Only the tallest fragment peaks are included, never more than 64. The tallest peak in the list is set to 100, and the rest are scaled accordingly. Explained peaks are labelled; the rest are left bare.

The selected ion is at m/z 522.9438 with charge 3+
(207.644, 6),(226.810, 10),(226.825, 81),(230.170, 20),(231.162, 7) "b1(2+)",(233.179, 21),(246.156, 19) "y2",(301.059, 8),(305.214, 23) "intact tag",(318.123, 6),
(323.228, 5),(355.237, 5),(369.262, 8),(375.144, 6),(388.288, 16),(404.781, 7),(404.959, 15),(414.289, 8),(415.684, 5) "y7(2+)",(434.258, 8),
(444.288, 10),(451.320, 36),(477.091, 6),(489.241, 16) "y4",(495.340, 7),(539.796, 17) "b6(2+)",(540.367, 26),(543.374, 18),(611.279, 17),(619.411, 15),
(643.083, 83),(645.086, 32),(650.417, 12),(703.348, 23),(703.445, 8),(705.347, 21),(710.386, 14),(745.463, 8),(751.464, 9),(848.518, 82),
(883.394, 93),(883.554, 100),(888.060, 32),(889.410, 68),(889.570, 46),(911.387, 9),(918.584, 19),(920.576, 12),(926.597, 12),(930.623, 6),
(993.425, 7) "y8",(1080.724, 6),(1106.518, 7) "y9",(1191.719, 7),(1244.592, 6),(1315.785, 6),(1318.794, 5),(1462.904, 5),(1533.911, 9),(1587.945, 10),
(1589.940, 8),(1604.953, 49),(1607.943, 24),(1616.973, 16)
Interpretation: [+304.2071]-RLYPEN[+0.9840]NEAR
Est. probability: 50%
Close rivals: something else - 50%
Precursor neutral mass: 1565.810 Da

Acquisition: The peptides result from digestion with trypsin. Mass spectrometer: Orbitrap Fusion Lumos.